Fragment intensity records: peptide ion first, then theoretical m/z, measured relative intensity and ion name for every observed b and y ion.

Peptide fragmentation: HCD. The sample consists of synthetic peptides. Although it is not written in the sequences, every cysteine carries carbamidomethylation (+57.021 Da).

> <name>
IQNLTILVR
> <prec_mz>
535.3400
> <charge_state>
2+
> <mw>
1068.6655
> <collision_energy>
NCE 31
#peak_mz;int (%);ion
175.119;6;y1
242.150;27;b2
274.187;3;y2
356.193;12;b3
387.271;8;y3
469.277;1;b4
478.798;2;y8(2+)
500.355;10;y4
601.403;32;y5
714.487;17;y6
828.530;100;y7
956.589;9;y8

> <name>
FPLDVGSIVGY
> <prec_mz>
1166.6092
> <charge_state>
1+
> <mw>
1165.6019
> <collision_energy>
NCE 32
#peak_mz;int (%);ion
182.081;3;y1
239.103;3;y2
245.128;25;b2
338.171;7;y3
358.213;15;b3
451.255;1;y4
473.239;100;b4
572.308;41;b5
595.309;2;y6
629.329;18;b6
694.377;3;y7
716.361;30;b7
829.445;16;b8
928.514;7;b9
985.535;2;b10
1019.541;1;y10

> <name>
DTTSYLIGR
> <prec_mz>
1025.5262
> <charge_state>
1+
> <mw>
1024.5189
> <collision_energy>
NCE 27
#peak_mz;int (%);ion
175.119;16;y1
232.140;4;y2
345.224;4;y3
405.162;3;b4
458.309;3;y4
568.225;9;b5
621.372;3;y5
681.309;23;b6
708.404;3;y6
794.393;6;b7
809.452;4;y7
851.415;2;b8
910.499;100;y8

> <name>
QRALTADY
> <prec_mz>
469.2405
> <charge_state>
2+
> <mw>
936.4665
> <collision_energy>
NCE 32
#peak_mz;int (%);ion
182.081;88;y1
285.167;8;b2
285.672;1;b5(2+)
297.108;37;y2
356.204;8;b3
469.288;22;b4
570.336;30;b5
641.373;37;b6
756.400;100;b7
809.415;2;y7

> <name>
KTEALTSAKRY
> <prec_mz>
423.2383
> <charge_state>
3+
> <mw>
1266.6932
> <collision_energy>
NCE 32
#peak_mz;int (%);ion
182.081;12;y1
230.150;5;b2
233.642;2;y3(2+)
269.161;27;y4(2+)
312.677;37;y5(2+)
322.684;2;b6(2+)
338.182;17;y2
359.193;5;b3
363.201;57;y6(2+)
419.743;30;y7(2+)
430.230;30;b4
455.261;43;y8(2+)
466.277;40;y3
519.783;36;y9(2+)
537.314;51;y4
543.314;26;b5
570.306;80;y10(2+)
624.346;100;y5
644.361;2;b6
725.394;79;y6
731.393;2;b7
838.478;23;y7
909.515;26;y8
1038.558;1;y9

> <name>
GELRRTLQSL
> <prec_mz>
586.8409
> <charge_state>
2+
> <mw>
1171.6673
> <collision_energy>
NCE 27
#peak_mz;int (%);ion
132.102;3;y1
187.071;2;b2
219.134;9;y2
347.193;2;y3
413.748;2;b7(2+)
437.267;5;y7(2+)
477.778;5;b8(2+)
493.809;100;y8(2+)
521.294;5;b9(2+)
561.324;1;y5
717.425;2;y6

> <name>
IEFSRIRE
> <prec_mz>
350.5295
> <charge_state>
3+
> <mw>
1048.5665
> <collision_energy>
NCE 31
#peak_mz;int (%);ion
148.060;2;y1
243.134;2;b2
287.177;2;y4(2+)
304.162;4;y2
330.693;6;y5(2+)
404.227;100;y6(2+)
417.246;8;y3
468.749;85;y7(2+)
633.336;1;b5